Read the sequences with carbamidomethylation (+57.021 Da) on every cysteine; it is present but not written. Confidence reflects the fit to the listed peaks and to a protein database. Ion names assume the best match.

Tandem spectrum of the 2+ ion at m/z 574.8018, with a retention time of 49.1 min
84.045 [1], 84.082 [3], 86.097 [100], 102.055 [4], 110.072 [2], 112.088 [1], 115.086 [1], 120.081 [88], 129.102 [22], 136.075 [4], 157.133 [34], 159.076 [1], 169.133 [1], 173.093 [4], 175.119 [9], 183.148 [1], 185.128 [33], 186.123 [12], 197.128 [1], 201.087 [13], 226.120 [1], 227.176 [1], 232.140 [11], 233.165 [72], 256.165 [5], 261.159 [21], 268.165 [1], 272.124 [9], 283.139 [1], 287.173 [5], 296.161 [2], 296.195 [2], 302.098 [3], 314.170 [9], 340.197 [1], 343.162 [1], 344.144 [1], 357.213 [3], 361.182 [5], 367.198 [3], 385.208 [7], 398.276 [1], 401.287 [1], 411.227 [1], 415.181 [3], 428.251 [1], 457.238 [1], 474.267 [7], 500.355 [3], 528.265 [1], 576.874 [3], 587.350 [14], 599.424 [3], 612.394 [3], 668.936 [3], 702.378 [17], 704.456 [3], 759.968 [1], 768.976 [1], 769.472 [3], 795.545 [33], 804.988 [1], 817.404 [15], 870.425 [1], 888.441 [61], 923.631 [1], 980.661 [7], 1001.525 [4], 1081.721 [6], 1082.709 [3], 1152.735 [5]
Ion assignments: 175.119 y1, 232.140 y2, 361.182 y3, 474.267 y4, 587.350 y5, 702.378 y6, 817.404 y7, 888.441 y8, 1001.525 y9, 261.159 b2, 457.238 y4-NH3, 870.425 y8-H2O, 233.165 a2, 157.133 internal LA-CO, 185.128 internal LA, 227.176 internal LL, 302.098 internal ADD, 344.144 internal DDL, 415.181 internal LADD, 84.045 imm. E-H2O, 86.097 imm. L/I, 102.055 imm. E, 112.088 imm. R-NH3, 120.081 imm. F
Candidates, best first:
- FLADDLLEGR, probability 99%
Modified residues: none
Elemental formula: C51H81N13O17
Theoretical neutral mass: 1147.5873 Da
Intensity explained: 72%
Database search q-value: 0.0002
Protein: Aminopeptidase (CCNA_02933, A0A0H3CBT6)
Protein positions: 62-71
Taxon: Caulobacter vibrioides
Termini: one end was not made by the enzyme
Residues the ladder does not order: none

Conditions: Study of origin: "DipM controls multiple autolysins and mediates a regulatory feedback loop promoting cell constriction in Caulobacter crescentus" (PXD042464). Sampled organism(s): Caulobacter vibrioides. The protease used was trypsin. The measurements used Q Exactive Plus as the mass spectrometer and HCD for fragmentation.